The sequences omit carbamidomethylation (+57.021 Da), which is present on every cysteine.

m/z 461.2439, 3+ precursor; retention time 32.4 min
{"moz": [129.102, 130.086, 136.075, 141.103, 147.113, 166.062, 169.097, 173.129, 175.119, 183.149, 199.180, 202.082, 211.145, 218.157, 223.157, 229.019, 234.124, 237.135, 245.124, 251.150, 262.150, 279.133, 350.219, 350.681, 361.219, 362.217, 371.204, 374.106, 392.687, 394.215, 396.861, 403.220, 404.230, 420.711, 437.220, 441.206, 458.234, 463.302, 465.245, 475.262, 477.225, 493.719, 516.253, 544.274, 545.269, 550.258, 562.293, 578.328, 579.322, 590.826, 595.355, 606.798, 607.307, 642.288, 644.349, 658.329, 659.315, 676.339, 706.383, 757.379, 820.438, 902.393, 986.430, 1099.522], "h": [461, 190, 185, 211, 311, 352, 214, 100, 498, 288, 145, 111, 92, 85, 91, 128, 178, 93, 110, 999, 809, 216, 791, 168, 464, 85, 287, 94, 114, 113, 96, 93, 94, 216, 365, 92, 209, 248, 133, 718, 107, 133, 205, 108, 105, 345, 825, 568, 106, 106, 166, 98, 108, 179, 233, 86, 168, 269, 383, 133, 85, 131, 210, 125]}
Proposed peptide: IHVLDQNSNVSR
Assignment confidence: very high
Modifications: none; Elemental formula: C57H96N20O20; Calculated mass: 1380.7110 Da; Intensity explained: 51%; Bonds covered: 10 of 11; Protein match: Major vault protein (MVP, Q14764); Protein positions: 16-27; Measured neutral mass: 1380.710 Da; Cleavage: one end was not made by the enzyme; Residues whose order the peaks leave open: I1-H2
Interpreted peaks:
mz,ion
175.119,y1
262.150,y2
361.219,y3
475.262,y4
562.293,y5
676.339,y6
251.150,b2
350.219,b3
463.302,b4
578.328,b5
706.383,b6
245.124,y2-NH3
458.234,y4-NH3
545.269,y5-NH3
658.329,y6-H2O
659.315,y6-NH3
902.393,y8-NH3
223.157,a2
202.082,NS internal
237.135,HV internal
465.245,HVLD internal

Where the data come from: The sample was prepared from Homo sapiens. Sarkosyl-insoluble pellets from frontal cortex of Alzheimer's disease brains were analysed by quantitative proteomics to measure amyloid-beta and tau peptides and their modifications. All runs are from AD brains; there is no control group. Conditions of this sample: material: frontal cortex; clinical group: Alzheimer's disease. Cleaved with trypsin. The fragmentation method was HCD, and the measurements were made on Orbitrap Eclipse.